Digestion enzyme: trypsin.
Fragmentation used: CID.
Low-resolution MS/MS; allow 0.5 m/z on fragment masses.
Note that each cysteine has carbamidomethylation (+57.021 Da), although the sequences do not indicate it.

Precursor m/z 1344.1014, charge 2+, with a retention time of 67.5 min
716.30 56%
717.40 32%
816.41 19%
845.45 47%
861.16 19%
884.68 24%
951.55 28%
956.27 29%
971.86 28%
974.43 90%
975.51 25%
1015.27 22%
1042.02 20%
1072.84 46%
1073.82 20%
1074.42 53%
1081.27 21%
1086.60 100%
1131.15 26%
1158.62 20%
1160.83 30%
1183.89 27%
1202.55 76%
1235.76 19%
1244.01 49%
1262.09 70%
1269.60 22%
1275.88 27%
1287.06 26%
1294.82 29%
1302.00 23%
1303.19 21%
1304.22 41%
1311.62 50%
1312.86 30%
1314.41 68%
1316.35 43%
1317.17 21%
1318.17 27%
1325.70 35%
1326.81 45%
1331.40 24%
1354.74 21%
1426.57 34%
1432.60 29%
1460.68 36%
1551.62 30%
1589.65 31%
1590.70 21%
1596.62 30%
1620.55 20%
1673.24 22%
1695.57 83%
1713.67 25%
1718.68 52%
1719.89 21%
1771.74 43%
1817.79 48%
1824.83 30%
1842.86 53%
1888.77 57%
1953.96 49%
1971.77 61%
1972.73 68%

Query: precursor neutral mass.
It comes to 2686.188 Da, via (m/z − 1.00728) × 2.

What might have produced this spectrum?
SLDLSPDAAVEEEEEVEEPEVDEK
Estimated confidence: 0.99

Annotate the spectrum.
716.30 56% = y6
717.40 32% = y6+i
816.41 19% = ?
845.45 47% = y7
861.16 19% = ?
884.68 24% = ?
951.55 28% = b10-H2O
956.27 29% = ?
971.86 28% = ?
974.43 90% = y8
975.51 25% = y8+i
1015.27 22% = ?
1042.02 20% = ?
1072.84 46% = ?
1073.82 20% = ?
1074.42 53% = ?
1081.27 21% = ?
1086.60 100% = y19(2+)
1131.15 26% = ?
1158.62 20% = ?
1160.83 30% = ?
1183.89 27% = ?
1202.55 76% = y10
1235.76 19% = ?
1244.01 49% = y22(2+)
1262.09 70% = ?
1269.60 22% = ?
1275.88 27% = ?
1287.06 26% = ?
1294.82 29% = ?
1302.00 23% = ?
1303.19 21% = ?
1304.22 41% = ?
1311.62 50% = ?
1312.86 30% = ?
1314.41 68% = ?
1316.35 43% = ?
1317.17 21% = ?
1318.17 27% = ?
1325.70 35% = ?
1326.81 45% = ?
1331.40 24% = ?
1354.74 21% = ?
1426.57 34% = ?
1432.60 29% = ?
1460.68 36% = y12
1551.62 30% = ?
1589.65 31% = y13
1590.70 21% = y13+i
1596.62 30% = b15-H2O
1620.55 20% = ?
1673.24 22% = ?
1695.57 83% = ?
1713.67 25% = b16
1718.68 52% = y14
1719.89 21% = ?
1771.74 43% = ?
1817.79 48% = y15
1824.83 30% = b17-H2O
1842.86 53% = b17
1888.77 57% = y16
1953.96 49% = ?
1971.77 61% = b18
1972.73 68% = b18+i

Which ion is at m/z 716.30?
m/z 716.30 is y6: the last 6 residues (PEVDEK), charge 1+.

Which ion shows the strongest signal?
m/z 1086.60, ion y19(2+), the last 19 residues (PDAAVEEEEEVEEPEVDEK), charge 2+.

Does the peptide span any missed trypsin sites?
There are none.